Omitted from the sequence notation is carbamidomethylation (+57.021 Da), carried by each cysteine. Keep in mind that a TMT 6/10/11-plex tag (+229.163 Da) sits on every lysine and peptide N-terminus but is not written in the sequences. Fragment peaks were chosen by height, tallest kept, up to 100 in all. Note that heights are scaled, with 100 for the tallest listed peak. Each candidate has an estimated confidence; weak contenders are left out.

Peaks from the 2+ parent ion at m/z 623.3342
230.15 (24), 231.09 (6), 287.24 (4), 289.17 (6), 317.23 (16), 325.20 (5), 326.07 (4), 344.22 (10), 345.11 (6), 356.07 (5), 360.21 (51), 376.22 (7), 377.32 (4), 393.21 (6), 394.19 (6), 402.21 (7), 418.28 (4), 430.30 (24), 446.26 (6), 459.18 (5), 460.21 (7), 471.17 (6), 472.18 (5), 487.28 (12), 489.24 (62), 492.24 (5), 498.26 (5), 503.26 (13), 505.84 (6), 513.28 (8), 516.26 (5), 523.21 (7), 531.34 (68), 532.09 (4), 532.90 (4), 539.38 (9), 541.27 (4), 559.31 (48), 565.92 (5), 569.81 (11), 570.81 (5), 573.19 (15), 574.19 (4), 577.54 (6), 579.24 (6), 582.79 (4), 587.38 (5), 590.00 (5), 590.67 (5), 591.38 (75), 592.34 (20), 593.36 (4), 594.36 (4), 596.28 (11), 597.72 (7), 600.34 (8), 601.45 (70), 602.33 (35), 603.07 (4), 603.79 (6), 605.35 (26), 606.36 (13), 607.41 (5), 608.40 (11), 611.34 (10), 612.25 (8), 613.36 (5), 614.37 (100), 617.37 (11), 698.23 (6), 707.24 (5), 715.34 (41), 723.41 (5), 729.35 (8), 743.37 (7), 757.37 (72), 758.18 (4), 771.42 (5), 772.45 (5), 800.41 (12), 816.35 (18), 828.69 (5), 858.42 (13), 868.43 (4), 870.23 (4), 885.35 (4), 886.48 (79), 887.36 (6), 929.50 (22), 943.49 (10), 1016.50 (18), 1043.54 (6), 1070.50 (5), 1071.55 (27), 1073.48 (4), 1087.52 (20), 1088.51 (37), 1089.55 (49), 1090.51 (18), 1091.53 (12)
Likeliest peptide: SLTPEEGQR [99%]
Theoretical neutral mass: 1244.6564 Da
Error: -2.0 ppm
Explained intensity: 43%
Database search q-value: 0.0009
Precursor neutral mass: 1244.654 Da
Stretches of unproven order: P4-E5
Fragment annotation:
mz,ion
360.21,y3
489.24,y4
715.34,y6
816.35,y7
929.50,y8
317.23,b1
430.30,b2
531.34,b3
757.37,b5
886.48,b6
943.49,b7
1071.55,b8
471.17,y4-18
513.28,b3-18
868.43,b6-18
289.17,a1
402.21,a2
503.26,a3
1043.54,a8
600.34,y5-18 or a4
614.37,parent-18(2+)
758.18,b5 13C
887.36,b6 13C

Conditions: The sample was taken from Rattus norvegicus. Sample conditions: strain: Han Wistar (RjHan:WI); time: 12 weeks on diet; diet: CDAA and CSAA animals mixed in one TMT plex. Protein cleavage by trypsin. Mass spectrometer Orbitrap Fusion Lumos, fragmentation CID. Fragment tolerance: 0.5 m/z.